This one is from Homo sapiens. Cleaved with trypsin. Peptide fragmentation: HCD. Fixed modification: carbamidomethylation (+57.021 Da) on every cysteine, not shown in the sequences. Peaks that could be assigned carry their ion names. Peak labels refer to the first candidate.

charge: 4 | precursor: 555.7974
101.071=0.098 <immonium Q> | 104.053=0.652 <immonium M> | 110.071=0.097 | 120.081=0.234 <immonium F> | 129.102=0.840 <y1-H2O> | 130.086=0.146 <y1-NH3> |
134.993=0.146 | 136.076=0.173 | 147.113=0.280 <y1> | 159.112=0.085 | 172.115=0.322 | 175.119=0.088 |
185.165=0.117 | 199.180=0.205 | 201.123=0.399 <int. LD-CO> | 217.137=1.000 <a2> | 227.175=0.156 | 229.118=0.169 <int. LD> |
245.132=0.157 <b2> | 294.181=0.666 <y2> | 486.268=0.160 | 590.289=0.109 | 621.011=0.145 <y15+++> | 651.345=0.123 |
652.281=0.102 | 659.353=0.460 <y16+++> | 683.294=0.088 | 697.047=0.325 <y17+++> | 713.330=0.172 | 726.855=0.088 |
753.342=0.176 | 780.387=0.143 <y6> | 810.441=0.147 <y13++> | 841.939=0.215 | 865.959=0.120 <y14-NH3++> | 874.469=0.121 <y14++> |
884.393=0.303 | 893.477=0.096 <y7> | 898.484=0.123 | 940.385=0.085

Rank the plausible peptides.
{"MLDLQNNKIKEIKENDFK": "98%"}

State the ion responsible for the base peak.
Assignment for m/z 217.137: a2, i.e. the first 2 residues (ML), charge 1+, minus CO.